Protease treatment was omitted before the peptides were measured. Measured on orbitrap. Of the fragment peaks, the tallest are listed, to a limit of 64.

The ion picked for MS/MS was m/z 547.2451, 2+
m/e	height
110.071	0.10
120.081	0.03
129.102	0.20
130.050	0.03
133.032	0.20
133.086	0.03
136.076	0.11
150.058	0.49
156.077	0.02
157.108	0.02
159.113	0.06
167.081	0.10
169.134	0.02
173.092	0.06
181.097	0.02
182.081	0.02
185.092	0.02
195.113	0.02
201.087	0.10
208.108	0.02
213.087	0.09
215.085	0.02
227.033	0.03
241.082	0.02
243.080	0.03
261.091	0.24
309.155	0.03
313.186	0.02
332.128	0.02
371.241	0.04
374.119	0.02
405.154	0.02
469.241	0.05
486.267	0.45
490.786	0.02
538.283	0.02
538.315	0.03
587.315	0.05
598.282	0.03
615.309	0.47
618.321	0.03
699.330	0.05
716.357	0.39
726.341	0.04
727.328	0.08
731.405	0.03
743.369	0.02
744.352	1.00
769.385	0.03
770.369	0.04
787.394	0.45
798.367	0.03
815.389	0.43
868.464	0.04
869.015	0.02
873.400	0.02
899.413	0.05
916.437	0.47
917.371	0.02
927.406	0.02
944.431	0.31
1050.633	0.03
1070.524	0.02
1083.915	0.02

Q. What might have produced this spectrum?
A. RTIDEEAEM
Confidence in the match: confident, 99%

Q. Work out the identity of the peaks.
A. 744.35 b6, 150.06 y1, 615.31 b5, 916.44 a8, 787.39 a7, 486.27 b4, 815.39 b7, 716.36 a6, 944.43 b8, 261.09 y2-H2O, 201.09 internal-EA, 727.33 b6-NH3, 173.09 internal-EA-CO, 587.32 a5, 469.24 b4-NH3, 726.34 b6-H2O, 371.24 b3, 598.28 b5-NH3, 798.37 b7-NH3, 927.41 b8-NH3, 374.12 internal-DEE, 332.13 y3-H2O